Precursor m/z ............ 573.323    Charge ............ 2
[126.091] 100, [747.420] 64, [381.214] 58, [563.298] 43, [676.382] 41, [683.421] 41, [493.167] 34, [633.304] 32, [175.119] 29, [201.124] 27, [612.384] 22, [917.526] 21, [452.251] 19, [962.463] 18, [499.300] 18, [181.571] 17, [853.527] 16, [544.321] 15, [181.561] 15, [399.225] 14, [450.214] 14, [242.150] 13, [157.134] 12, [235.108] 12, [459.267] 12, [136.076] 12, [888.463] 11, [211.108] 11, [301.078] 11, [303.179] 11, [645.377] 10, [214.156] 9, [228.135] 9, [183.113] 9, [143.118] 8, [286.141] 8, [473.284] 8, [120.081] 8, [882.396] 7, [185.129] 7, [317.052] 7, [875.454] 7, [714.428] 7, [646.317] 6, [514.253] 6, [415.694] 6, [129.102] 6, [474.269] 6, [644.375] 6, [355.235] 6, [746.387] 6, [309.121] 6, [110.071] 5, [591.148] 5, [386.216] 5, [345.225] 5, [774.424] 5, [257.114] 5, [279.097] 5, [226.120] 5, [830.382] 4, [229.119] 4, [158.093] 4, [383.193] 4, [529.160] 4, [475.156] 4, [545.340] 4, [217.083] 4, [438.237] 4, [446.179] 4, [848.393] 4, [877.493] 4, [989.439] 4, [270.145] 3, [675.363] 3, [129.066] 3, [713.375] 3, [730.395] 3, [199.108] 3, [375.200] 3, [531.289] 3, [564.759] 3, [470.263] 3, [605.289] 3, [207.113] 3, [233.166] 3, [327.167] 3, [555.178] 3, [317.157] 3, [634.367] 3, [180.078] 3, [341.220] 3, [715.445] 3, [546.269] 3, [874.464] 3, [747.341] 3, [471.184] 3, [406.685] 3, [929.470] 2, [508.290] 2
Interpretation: EVK(+42.01)AILM(+15.99)QR
Confidence: 0.99
Modified residues: acetylation on K3 and oxidation on M7
Monoisotopic mass: 1144.6274 Da
Intensity explained: 55%
Bonds covered: 7 of 8
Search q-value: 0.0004
From protein: Small ribosomal subunit protein eS4B (RPS4B, P0CX36)
Protein positions: 60-68
Precursor neutral mass: 1144.631 Da
Order taken from the database: E1-V2
Ions assigned:
175.12  y1
303.18  y2
450.21  y3
563.30  y4
676.38  y5
747.42  y6
917.53  y7
459.27  y7^2
229.12  b2
399.23  b3
470.26  b4
158.09  y1-NH3
386.22  y3-CH4SO
499.30  y4-CH4SO
546.27  y4-NH3
612.38  y5-CH4SO
683.42  y6-CH4SO
730.40  y6-NH3
853.53  y7-CH4SO
211.11  b2-H2O
381.21  b3-H2O
452.25  b4-H2O
201.12  a2
341.22  internal VK(+42.01)A
355.24  internal K(+42.01)AI
126.09  immonium K(ac)-NH3
143.12  immonium K(ac)

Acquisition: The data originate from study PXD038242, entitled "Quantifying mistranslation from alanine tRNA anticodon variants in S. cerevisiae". The biological source of the sample is Saccharomyces cerevisiae. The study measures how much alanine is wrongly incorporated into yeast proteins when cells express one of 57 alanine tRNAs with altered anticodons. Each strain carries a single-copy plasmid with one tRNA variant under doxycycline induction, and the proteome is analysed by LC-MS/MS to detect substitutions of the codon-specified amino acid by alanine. Sample conditions: material: cells; medium: medium lacking leucine and uracil. The peptides result from digestion with trypsin. Spectra from Orbitrap Eclipse, fragmentation method HCD.